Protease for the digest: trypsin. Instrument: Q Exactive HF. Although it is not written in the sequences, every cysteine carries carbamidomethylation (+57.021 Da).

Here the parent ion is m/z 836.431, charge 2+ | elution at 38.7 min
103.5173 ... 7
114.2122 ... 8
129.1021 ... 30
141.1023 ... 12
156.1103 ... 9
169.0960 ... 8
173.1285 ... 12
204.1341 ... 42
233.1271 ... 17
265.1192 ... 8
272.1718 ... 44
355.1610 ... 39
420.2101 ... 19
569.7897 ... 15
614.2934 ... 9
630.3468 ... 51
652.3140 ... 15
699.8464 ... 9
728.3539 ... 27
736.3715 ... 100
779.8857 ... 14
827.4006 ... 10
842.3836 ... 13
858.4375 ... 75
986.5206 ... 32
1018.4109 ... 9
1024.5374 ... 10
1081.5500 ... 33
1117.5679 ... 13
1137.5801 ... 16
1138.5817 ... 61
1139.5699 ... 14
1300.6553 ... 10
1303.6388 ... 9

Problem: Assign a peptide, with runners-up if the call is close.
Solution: LSPAGEMKPMPLSEGK, probable

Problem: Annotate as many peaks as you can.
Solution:
129.1021 → y_1-H2O
141.1023 → int PA-CO
169.0960 → int PA
173.1285 → a_2
204.1341 → y_2
355.1610 → int PAGE
420.2101 → y_4
614.2934 → int PAGEMK
630.3468 → y_6
652.3140 → y_12++
736.3715 → y_14++
779.8857 → y_15++
858.4375 → y_8
986.5206 → y_9
1117.5679 → y_10
1139.5699 → b_11
1303.6388 → y_12